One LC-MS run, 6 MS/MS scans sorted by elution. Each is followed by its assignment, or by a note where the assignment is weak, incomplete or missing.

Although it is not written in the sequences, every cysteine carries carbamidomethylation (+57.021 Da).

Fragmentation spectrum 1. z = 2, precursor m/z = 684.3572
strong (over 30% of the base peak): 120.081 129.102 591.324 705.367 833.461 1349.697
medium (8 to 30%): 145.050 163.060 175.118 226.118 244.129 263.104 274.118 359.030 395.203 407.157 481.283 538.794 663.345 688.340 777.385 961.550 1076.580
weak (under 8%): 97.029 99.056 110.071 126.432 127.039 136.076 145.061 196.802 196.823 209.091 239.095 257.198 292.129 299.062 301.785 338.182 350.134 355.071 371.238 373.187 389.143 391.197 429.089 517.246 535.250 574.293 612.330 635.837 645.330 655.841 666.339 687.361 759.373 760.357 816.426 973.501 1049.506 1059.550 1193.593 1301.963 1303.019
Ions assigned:
| m/z | ion |
|---|---|
| 175.118 | y(1) +R |
| 338.182 | y(2) +Y |
| 395.203 | y(3) +G |
| 591.324 | y(5) +PV |
| 705.367 | y(6) +N |
| 833.461 | y(7) +K |
| 961.550 | y(8) +K |
| 481.283 | y(8)(2+) |
| 1076.580 | y(9) +D |
| 538.794 | y(9)(2+) |
| 612.330 | y(10)(2+) +F |
| 655.841 | y(11)(2+) +S |
| 145.061 | b(2) +GS |
| 292.129 | b(3) +F |
| 407.157 | b(4) +D |
| 535.250 | b(5) +K |
| 663.345 | b(6) +K |
| 777.385 | b(7) +N |
| 973.501 | b(9) +PV |
| 1193.593 | b(11) +GY |
| 574.293 | y(5)-NH3 |
| 688.340 | y(6)-NH3 |
| 1059.550 | y(9)-NH3 |
| 274.118 | b(3)-H2O |
| 389.143 | b(4)-H2O |
| 645.330 | b(6)-H2O |
| 759.373 | b(7)-H2O |
| 760.357 | b(7)-NH3 |
| 244.129 | DK internal |
| 257.198 | KK internal |
| 263.104 | FD internal |
| 350.134 | SFD internal |
| 371.238 | KKN internal |
| 391.197 | FDK internal |
| 120.081 | immonium F |
| 136.076 | immonium Y |
Ranking:
1. GSFDKKNPVGYR: 99%
Calculated monoisotopic mass: 1366.6993 Da; Precursor mass error: +0.4 ppm; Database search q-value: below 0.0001

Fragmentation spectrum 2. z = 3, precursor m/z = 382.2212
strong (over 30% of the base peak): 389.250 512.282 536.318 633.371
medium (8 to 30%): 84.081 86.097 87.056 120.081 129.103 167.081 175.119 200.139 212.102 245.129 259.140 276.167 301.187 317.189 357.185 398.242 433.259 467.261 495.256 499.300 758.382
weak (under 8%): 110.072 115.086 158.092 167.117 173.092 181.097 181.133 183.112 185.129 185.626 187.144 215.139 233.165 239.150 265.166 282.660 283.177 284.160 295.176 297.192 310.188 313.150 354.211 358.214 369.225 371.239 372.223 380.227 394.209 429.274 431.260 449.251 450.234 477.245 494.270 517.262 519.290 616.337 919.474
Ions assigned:
| m/z | ion |
|---|---|
| 175.119 | y(1) +R |
| 276.167 | y(2) +T |
| 389.250 | y(3) +L |
| 536.318 | y(4) +F |
| 633.371 | y(5) +P |
| 317.189 | y(5)(2+) |
| 200.139 | b(2) +KA |
| 301.187 | b(3) +T |
| 398.242 | b(4) +P |
| 512.282 | b(5) +N |
| 158.092 | y(1)-NH3 |
| 259.140 | y(2)-NH3 |
| 371.239 | y(3)-H2O |
| 372.223 | y(3)-NH3 |
| 519.290 | y(4)-NH3 |
| 183.112 | b(2)-NH3 |
| 283.177 | b(3)-H2O |
| 284.160 | b(3)-NH3 |
| 380.227 | b(4)-H2O |
| 494.270 | b(5)-H2O |
| 495.256 | b(5)-NH3 |
| 173.092 | AT internal |
| 187.144 | LT-CO internal |
| 212.102 | PN internal |
| 215.139 | LT internal |
| 245.129 | PF internal |
| 313.150 | TPN internal |
| 358.214 | PFL internal |
| 84.081 | immonium K-NH3 |
| 86.097 | immonium L/I |
| 87.056 | immonium N |
| 120.081 | immonium F |
Ranking:
1. KATPNPFLTR: 99%
Calculated monoisotopic mass: 1143.6400 Da; Precursor mass error: +1.5 ppm; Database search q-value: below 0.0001

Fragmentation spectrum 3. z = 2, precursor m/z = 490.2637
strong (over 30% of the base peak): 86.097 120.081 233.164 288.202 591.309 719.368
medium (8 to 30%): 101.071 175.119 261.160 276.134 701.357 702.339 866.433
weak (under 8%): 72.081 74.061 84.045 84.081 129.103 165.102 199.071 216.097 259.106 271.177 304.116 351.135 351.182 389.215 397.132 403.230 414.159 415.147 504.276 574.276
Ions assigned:
| m/z | ion |
|---|---|
| 175.119 | y(1) +R |
| 288.202 | y(2) +I |
| 403.230 | y(3) +D |
| 504.276 | y(4) +T |
| 591.309 | y(5) +S |
| 719.368 | y(6) +Q |
| 866.433 | y(7) +F |
| 261.160 | b(2) +LF |
| 389.215 | b(3) +Q |
| 271.177 | y(2)-NH3 |
| 701.357 | y(6)-H2O |
| 702.339 | y(6)-NH3 |
| 351.182 | y(6)-H2O(2+) |
| 233.164 | a(2) |
| 216.097 | QS internal |
| 276.134 | FQ internal |
| 304.116 | STD internal |
| 74.061 | immonium T |
| 84.045 | immonium Q-NH3 |
| 86.097 | immonium L/I |
| 101.071 | immonium Q |
| 120.081 | immonium F |
Ranking:
1. LFQSTDIR: 99%
Calculated monoisotopic mass: 978.5134 Da; Precursor mass error: -0.6 ppm; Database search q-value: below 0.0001

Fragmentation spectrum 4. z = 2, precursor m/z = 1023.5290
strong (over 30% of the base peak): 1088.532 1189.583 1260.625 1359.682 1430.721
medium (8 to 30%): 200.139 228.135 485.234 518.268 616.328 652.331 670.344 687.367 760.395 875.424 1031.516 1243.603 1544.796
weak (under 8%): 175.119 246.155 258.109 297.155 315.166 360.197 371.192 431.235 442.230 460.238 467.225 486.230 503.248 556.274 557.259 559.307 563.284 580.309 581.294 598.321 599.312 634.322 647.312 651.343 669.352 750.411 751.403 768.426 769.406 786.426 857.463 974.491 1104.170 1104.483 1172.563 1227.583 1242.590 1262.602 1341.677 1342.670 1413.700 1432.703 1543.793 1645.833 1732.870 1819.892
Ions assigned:
| m/z | ion |
|---|---|
| 175.119 | y(1) +R |
| 246.155 | y(2) +A |
| 360.197 | y(3) +N |
| 431.235 | y(4) +A |
| 518.268 | y(5) +S |
| 647.312 | y(6) +E |
| 760.395 | y(7) +L |
| 875.424 | y(8) +D |
| 974.491 | y(9) +V |
| 1031.516 | y(10) +G |
| 1088.532 | y(11) +G |
| 1189.583 | y(12) +T |
| 1260.625 | y(13) +A |
| 1359.682 | y(14) +V |
| 1430.721 | y(15) +A |
| 1543.793 | y(16) +L |
| 228.135 | b(2) +NI |
| 315.166 | b(3) +S |
| 503.248 | b(5) +ST |
| 616.328 | b(6) +L |
| 687.367 | b(7) +A |
| 786.426 | b(8) +V |
| 857.463 | b(9) +A |
| 1172.563 | y(12)-NH3 |
| 1242.590 | y(13)-H2O |
| 1243.603 | y(13)-NH3 |
| 1341.677 | y(14)-H2O |
| 1342.670 | y(14)-NH3 |
| 1413.700 | y(15)-NH3 |
| 297.155 | b(3)-H2O |
| 485.234 | b(5)-H2O |
| 598.321 | b(6)-H2O |
| 669.352 | b(7)-H2O |
| 670.344 | b(7)-NH3 |
| 768.426 | b(8)-H2O |
| 769.406 | b(8)-NH3 |
| 200.139 | a(2) |
| 1544.796 | y(16) iso1 |
Ranking:
1. NISSTLAVATGGVDLESANAR: 99%
Calculated monoisotopic mass: 2045.0389 Da; Precursor mass error: +2.2 ppm; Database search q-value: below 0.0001

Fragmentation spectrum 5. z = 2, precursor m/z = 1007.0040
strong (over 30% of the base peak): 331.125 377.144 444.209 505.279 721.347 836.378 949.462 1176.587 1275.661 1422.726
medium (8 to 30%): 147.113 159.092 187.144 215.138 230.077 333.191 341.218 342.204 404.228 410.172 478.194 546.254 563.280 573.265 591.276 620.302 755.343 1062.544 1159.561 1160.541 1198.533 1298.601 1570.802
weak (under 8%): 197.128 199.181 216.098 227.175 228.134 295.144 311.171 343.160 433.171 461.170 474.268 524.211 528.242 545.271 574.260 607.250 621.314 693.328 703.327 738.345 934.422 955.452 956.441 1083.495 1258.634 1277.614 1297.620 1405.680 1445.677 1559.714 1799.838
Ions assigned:
| m/z | ion |
|---|---|
| 147.113 | y(1) +K |
| 755.343 | y(6) |
| 955.452 | y(8) +SI |
| 1083.495 | y(9) +Q |
| 1198.533 | y(10) +D |
| 1297.620 | y(11) +V |
| 227.175 | b(2) +LL |
| 342.204 | b(3) +D |
| 199.181 | a(2) |
Ranking:
1. LLDLNFVDQSIFDMQSK: 90%
Calculated monoisotopic mass: 2011.9925 Da; Precursor mass error: +0.5 ppm; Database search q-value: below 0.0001
Apparently also in the isolation window: LTNDFFVNLLDTNTAWK, 2+, precursor 1006.51. Ions: b(2) 215.138, y(2) 333.191, y(3) 404.228, b(4) 444.209, y(4) 505.279, b(5) 591.276, b(6) 738.345

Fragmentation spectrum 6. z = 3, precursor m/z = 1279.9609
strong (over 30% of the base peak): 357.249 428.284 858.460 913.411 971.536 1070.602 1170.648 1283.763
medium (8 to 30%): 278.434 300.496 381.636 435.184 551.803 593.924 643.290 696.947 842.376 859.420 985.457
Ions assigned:
| m/z | ion |
|---|---|
| 357.249 | y(3) +PIK |
| 428.284 | y(4) +A |
| 858.460 | y(8) |
| 971.536 | y(9) +I |
| 1070.602 | y(10) +V |
| 643.290 | b(6) |
| 842.376 | b(8) +AQ |
| 913.411 | b(9) +A |
Ranking:
1. DIVDEAAQAAQGPVADSWESAEADEIVVIEETAAPIK: 60%

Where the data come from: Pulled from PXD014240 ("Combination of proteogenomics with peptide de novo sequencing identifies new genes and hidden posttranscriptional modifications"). This sample is of Sordaria macrospora origin. Sample conditions: strain: R19027 (wild type); genotype: wild type; genome: PRJNA391581; material: mycelium; time: 7 days; medium: BMM liquid medium; method: trypsin digestion, pH 8. Digest: trypsin.